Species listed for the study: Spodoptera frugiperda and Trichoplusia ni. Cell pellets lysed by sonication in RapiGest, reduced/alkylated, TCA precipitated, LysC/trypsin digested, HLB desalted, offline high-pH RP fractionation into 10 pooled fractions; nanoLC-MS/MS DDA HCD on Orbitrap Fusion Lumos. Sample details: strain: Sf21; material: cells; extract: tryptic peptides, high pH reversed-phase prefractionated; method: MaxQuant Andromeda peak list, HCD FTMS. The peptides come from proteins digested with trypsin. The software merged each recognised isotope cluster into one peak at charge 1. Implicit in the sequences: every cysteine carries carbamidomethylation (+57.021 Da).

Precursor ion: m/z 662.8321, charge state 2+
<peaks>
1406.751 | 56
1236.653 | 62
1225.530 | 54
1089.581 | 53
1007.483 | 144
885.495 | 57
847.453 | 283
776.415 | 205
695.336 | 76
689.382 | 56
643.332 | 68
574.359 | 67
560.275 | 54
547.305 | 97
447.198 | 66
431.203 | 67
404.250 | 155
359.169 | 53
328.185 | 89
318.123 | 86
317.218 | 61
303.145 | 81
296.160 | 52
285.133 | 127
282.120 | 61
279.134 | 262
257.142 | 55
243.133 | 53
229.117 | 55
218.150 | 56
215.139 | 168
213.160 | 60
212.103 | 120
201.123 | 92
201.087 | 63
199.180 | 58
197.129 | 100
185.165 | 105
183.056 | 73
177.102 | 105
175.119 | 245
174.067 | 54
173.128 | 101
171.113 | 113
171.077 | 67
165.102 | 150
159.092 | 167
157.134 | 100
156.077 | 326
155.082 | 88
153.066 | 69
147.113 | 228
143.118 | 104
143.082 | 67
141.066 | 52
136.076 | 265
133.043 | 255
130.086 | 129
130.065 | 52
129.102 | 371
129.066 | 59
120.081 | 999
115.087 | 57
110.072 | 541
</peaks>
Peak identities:
m/z 120.081: F immonium
m/z 129.102: y1-18
m/z 847.453: y9
m/z 133.043: C(cam) immonium
m/z 147.113: y1
m/z 776.415: y8
m/z 404.250: y4
m/z 1007.483: y10
m/z 130.086: y1-17
m/z 171.113: b2
m/z 143.118: a2
m/z 574.359: y6
m/z 317.218: y3
m/z 689.382: y7
Putative peptide: LGFCASDAVSGLK - firm
Modifications: only the fixed ones; Chemical formula: C57H93N15O19S; Mass error: +0.3 ppm; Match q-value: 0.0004; Precursor neutral mass: 1323.650 Da; Order taken from the database: L1-G2, A8-V9, G11-L12